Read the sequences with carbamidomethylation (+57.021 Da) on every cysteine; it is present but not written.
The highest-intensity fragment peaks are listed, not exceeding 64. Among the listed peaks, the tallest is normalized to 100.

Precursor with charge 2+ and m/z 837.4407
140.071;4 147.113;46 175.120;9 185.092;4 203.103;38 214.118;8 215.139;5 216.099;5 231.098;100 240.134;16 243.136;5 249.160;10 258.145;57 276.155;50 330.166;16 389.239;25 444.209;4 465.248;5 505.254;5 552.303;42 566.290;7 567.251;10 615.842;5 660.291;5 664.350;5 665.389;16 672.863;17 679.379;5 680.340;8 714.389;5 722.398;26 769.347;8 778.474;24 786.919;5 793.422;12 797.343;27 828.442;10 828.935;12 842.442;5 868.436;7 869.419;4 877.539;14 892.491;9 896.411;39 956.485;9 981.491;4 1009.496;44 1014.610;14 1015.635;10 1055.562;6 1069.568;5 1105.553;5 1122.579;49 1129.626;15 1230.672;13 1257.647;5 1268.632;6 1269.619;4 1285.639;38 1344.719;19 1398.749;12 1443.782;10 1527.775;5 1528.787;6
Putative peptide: TEVNTN[+0.9840]HVLIYIEK 99%
Molecular formula: C75H120N18O25
Monoisotopic mass: 1672.8672 Da
Bond coverage: 13 of 13
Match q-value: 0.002
Species: Mus musculus
Residues whose order the peaks leave open: none
Peak identities:
147.113,y1
203.103,a2
214.118,int VN
215.139,int IE-CO
216.099,int NT
231.098,b2
243.136,int IE
258.145,y2-H2O
276.155,y2
330.166,b3
389.239,y3
444.209,b4
465.248,int N[+0.9840]HVL
505.254,b9(2+)
552.303,y4
615.842,y10(2+)
660.291,b6
664.350,y11-NH3(2+)
665.389,y5
672.863,y11(2+)
722.398,y12(2+)
769.347,a7
778.474,y6
786.919,y13(2+)
797.343,b7
828.442,p-H2O(2+)
828.935,p-NH3(2+)
877.539,y7
896.411,b8
1009.496,b9
1105.553,b10-NH3
1122.579,b10
1129.626,y9
1230.672,y10
1257.647,a11
1285.639,b11
1344.719,y11
1443.782,y12
1527.775,b13
1528.787,b13 13C

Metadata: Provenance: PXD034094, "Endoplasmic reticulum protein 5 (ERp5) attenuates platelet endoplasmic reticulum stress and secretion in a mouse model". The analysed material came from Mus musculus. Conditions of this sample: genotype: wild type; material: platelet releasate; treatment: thrombin 0.5 U/ml; time: 5 min; sex: male. Digestion: trypsin. For these measurements the instrument was Q Exactive HF and fragmentation was done by HCD.